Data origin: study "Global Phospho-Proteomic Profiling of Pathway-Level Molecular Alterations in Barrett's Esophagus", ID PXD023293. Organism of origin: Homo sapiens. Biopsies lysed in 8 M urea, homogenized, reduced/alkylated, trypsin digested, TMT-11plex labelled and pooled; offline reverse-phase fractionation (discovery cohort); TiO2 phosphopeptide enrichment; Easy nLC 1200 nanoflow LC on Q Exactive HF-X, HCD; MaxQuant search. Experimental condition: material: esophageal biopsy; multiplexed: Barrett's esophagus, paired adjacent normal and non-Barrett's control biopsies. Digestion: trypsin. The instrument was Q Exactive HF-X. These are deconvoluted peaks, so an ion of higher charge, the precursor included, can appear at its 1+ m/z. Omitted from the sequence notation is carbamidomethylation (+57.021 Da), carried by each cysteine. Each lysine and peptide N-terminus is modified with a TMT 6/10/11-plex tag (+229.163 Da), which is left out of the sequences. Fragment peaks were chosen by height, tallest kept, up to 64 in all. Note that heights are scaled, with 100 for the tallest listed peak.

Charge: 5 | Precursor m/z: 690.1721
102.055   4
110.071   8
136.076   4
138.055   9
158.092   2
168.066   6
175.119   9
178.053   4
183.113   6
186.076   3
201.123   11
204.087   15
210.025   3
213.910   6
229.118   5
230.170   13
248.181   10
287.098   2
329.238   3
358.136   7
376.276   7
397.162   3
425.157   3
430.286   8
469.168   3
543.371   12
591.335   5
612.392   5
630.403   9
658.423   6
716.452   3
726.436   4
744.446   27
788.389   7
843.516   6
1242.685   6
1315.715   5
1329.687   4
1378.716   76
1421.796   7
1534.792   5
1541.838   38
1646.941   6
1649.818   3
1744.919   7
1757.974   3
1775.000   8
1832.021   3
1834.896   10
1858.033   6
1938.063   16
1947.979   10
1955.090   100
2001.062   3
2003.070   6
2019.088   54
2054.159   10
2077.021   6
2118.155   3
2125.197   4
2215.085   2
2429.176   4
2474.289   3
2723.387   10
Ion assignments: y1 +R = 175.119, y12 = 1646.941, y13 +Q = 1775.000, y15 +PM[Oxidation] = 2019.088, y16 +V = 2118.155, b2 +SL = 430.286, b3 +L = 543.371, b4 +S = 630.403, b5 +N = 744.446, b6 +V = 843.516, b11 = 1329.687, y1-NH3 = 158.092, y13-NH3 = 1757.974, y14-CH4SO = 1858.033, y15-CH4SO = 1955.090, y15-H2O = 2001.062, y16-CH4SO = 2054.159, y17-CH4SO = 2125.197, b4-H2O = 612.392, b5-H2O = 726.436, a5 = 716.452, internal-GDN = 287.098, internal-GDNA = 358.136, immonium E = 102.055, immonium H = 110.071, whole tag = 230.170
Top hit: SLLSNVEGDNAVPM[Oxidation]QHNNRPTQPLKGR
Match probability: 90%
Alternatives: none in contention
Modified residues: oxidation on M14; Calculated monoisotopic mass: 3445.8254 Da; Mass error: -0.4 ppm; Intensity explained: 49%; Bonds covered: 10 of 26; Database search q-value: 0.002; Protein match: Carbonic anhydrase 1 (CA1, P00915); Neutral mass: 3445.824 Da; Residues the ladder does not order: S1-L2, E7-A11, P13-M14, H16-G26